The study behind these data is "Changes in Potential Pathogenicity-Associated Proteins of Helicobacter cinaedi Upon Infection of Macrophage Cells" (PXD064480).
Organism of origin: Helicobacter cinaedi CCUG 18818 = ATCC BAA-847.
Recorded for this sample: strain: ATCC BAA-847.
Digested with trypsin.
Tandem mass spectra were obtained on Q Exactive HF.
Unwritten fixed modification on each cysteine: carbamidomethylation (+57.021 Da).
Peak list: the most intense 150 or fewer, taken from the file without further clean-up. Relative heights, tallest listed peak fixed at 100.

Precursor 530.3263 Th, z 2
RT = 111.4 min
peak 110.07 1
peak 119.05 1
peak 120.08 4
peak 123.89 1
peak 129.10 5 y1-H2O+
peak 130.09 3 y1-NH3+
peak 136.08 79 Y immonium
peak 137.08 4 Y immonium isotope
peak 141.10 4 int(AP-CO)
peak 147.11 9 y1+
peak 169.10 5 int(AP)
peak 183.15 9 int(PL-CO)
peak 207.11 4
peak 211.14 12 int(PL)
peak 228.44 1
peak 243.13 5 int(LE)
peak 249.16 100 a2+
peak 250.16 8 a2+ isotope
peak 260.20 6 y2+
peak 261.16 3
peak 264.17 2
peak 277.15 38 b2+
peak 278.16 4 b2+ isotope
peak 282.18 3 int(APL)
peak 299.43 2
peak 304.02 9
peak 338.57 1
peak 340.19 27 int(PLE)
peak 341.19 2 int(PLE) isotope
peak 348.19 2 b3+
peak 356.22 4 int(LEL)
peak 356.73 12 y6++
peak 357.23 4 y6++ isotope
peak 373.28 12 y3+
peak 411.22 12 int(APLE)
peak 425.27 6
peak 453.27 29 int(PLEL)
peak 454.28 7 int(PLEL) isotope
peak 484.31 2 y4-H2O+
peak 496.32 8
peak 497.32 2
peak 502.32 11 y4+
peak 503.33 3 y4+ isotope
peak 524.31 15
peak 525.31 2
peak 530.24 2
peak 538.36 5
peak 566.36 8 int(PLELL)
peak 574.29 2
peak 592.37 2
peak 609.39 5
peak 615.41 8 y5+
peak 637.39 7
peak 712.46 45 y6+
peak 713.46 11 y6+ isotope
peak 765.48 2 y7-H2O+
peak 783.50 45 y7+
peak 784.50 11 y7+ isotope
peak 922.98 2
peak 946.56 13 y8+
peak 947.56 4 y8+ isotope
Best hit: LYAPLELLK (99%)
PTMs: none | Molecular formula: C52H86N10O13 | Explained intensity: 87% | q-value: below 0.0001 | From protein: ATP/GTP binding protein (HCBAA847_0053, A0AAI8MKK7) | Residues: 156-164 | Protein's organism: Helicobacter cinaedi | Neutral mass: 1058.638 Da | Order not fixed by the main ion series: none